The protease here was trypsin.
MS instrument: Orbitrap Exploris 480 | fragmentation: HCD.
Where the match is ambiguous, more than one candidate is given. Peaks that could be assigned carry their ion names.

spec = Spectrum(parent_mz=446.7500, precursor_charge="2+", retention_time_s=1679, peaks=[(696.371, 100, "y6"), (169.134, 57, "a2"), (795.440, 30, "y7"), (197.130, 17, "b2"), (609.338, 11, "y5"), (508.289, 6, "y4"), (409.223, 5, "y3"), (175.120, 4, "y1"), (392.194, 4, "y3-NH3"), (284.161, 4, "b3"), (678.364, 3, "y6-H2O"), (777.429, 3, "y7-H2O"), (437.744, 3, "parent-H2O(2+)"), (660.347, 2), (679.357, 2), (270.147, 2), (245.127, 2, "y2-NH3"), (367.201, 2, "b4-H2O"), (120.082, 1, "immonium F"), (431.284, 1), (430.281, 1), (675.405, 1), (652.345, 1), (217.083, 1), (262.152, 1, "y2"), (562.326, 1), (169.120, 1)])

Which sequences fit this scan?
PVSTVFSR (secure)